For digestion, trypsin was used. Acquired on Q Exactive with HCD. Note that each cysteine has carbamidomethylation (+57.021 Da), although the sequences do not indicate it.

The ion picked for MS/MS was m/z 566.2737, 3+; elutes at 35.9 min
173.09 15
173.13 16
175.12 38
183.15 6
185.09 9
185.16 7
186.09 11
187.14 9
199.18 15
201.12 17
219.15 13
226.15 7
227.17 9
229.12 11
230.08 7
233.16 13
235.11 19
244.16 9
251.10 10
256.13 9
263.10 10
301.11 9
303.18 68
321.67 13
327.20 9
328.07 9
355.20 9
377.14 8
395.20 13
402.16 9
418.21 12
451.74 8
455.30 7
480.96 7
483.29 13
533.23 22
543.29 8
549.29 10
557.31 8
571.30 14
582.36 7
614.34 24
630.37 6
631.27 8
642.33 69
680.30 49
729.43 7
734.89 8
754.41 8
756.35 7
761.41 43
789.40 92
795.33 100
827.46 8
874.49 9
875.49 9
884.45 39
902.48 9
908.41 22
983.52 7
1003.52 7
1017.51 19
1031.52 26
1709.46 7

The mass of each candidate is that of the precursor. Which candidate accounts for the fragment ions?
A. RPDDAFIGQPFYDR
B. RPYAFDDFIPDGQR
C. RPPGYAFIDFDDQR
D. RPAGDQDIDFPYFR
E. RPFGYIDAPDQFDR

C, peptide RPPGYAFIDFDDQR. The b and y ions that match come to 1 for A, 2 for B, 15 for C, 1 for D and 3 for E.

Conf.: 99%
Interpreted peaks:
y6: 795.33
b7: 789.40
b6: 642.33
y2: 303.18
y5: 680.30
a7: 761.41
y1: 175.12
a6: 614.34
y4: 533.23
y7: 908.41
YA internal: 235.11
b9: 1017.51
ID-CO internal: 201.12
b5: 571.30
b7^2+: 395.20
b6^2+: 321.67
y3: 418.21
ID internal: 229.12
DF internal: 263.10
a8 iso1: 875.49
b8: 902.48
a8: 874.49
b8^2+: 451.74